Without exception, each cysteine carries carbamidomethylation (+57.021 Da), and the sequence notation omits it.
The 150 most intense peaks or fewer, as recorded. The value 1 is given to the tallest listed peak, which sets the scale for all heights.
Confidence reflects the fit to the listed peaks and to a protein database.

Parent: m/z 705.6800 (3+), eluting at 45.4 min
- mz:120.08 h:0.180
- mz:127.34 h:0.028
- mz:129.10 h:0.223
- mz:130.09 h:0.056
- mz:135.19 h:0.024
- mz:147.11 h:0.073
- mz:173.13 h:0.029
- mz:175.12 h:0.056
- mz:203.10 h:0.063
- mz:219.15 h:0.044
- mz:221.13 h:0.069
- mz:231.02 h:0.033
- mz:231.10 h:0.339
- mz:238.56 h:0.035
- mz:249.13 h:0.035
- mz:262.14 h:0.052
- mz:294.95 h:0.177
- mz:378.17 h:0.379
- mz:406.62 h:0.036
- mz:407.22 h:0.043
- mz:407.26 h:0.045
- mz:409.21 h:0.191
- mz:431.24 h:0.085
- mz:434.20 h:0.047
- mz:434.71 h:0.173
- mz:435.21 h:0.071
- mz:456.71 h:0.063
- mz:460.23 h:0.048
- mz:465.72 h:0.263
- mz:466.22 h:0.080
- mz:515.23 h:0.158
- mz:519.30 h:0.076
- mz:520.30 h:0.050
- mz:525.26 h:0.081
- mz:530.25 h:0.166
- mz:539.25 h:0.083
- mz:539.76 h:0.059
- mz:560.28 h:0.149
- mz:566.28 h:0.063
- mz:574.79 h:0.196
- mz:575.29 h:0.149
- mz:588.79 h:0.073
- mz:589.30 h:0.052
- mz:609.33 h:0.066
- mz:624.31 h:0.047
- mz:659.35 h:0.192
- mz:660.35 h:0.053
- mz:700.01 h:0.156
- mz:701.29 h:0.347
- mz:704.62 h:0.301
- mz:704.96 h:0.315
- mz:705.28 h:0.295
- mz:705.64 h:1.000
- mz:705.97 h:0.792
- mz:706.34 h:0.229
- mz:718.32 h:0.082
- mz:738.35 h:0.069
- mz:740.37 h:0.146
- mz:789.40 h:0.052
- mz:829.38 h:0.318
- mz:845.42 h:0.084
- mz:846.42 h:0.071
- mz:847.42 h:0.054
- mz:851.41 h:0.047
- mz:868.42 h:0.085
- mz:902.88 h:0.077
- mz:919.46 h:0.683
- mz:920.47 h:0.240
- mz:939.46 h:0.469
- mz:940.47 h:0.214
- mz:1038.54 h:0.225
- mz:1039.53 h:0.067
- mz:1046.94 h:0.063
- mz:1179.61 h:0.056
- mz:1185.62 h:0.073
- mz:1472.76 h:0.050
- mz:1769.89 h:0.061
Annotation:
| m/z | ion |
|---|---|
| 120.08 | Imm-F |
| 129.10 | y1-H2O |
| 130.09 | y1-NH3 |
| 147.11 | y1 |
| 221.13 | internal-TF-CO |
| 249.13 | internal-TF |
| 262.14 | y2 |
| 409.21 | y3 |
| 456.71 | b8-H2O++ |
| 460.23 | internal-QMTV |
| 465.72 | b8++ |
| 466.22 | b8++ M+1 |
| 515.23 | b4 |
| 530.25 | b9-H2O++ |
| 539.25 | b9++ |
| 539.76 | b9++ M+1 |
| 588.79 | b10++ |
| 609.33 | y5 |
| 624.31 | b11++ |
| 700.01 | precursor-NH3+++ |
| 701.29 | b6 |
| 740.37 | y6 |
| 829.38 | b7 |
| 845.42 | b15-NH3++ |
| 851.41 | y7-NH3 |
| 868.42 | y7 |
| 939.46 | y8 |
| 940.47 | y8 M+1 |
| 1038.54 | y9 |
| 1185.62 | y10 |
Rank 1: NREDGEKTFVAQMTVFDK
Estimated probability: 0.90
Not ruled out: n/a
Mods: none | Molecular formula: C91H143N25O31S | Bonds covered: 12 of 17 | Species: Homo sapiens | Neutral mass: 2114.018 Da

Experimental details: The biological material was derived from Homo sapiens. The enzyme used for digestion was trypsin. The spectra were recorded with HCD fragmentation.